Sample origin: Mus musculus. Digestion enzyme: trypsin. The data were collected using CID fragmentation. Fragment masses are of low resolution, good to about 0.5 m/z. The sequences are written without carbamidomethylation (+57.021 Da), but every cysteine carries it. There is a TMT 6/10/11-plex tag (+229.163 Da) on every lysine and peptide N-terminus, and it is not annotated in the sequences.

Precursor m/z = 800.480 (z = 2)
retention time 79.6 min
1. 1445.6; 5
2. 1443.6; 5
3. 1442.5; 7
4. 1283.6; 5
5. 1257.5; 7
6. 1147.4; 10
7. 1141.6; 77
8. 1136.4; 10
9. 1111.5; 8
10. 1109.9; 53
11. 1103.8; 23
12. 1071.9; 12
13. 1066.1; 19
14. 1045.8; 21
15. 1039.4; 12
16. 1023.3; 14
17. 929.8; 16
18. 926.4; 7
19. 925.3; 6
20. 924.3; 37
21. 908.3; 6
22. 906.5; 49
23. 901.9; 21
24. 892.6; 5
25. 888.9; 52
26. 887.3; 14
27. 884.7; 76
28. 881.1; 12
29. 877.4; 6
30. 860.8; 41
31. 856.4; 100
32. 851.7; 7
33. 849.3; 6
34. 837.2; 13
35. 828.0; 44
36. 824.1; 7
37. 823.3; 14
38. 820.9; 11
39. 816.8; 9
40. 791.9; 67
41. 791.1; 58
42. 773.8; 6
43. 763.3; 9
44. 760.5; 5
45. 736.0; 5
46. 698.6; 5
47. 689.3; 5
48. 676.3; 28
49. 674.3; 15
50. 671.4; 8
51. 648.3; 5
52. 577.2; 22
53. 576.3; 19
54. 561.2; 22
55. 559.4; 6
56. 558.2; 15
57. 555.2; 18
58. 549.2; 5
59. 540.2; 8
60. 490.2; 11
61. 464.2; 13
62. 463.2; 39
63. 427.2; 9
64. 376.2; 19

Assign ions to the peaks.
y1 = 376.2 | y6(2+) = 463.2 | y2 = 490.2 | a3 = 549.2 | y3 = 561.2 | b3 = 577.2 | a4 = 648.3 | y4 = 674.3 | b4 = 676.3 | b5 = 763.3 | p-H2O(2+) = 791.1 | y5 = 837.2 | b6-H2O = 908.3 | y6 = 924.3 | y6 M+1 = 925.3 | b6 = 926.4 | y7 = 1023.3 | b7 = 1039.4 | y9 = 1283.6

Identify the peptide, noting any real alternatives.
SFLVSYIANK 99%

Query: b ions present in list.
b3, b4, b5, b6 and b7.

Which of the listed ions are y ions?
y1, y2, y3, y4, y5, y6, y7 and y9.

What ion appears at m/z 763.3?
The peak at m/z 763.3 is assigned to b5, which represents the first 5 residues (SFLVS), charge 1+.

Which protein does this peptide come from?
Glutamine--tRNA ligase (Qars1, Q8BML9), residues 70 to 79.